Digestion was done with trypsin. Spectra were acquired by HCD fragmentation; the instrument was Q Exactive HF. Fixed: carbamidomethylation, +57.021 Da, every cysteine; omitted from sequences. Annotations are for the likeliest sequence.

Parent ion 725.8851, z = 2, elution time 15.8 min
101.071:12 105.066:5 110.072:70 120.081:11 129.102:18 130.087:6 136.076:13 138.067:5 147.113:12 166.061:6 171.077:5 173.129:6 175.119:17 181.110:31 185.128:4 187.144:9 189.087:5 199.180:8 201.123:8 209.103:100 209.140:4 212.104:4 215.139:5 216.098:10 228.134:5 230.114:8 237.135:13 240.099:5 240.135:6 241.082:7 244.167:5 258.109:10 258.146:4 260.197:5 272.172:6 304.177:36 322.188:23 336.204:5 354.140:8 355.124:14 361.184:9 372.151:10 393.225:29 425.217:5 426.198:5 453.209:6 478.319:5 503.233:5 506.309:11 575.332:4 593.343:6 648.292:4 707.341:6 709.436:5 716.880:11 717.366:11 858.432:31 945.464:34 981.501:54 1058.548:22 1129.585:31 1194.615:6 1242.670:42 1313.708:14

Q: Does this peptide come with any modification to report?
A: No modifications to list.

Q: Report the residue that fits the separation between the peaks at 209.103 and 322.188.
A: Measured gap 113.085 versus residue mass 113.084: a match to leucine or isoleucine (L/I).

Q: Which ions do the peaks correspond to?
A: 110.072 immonium H; 173.129 internal LS-CO; 175.119 y1; 181.110 a2; 185.128 internal AL; 201.123 internal LS; 209.103 b2; 304.177 b3-H2O; 322.188 b3; 361.184 y3; 393.225 b4; 506.309 b5; 575.332 b6-H2O; 593.343 b6; 648.292 y6; 716.880 prec-H2O^2; 858.432 y8; 945.464 y9; 1058.548 y10; 1129.585 y11; 1242.670 y12; 1313.708 y13

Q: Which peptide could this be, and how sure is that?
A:
* HALALSPIGTEGER (99%)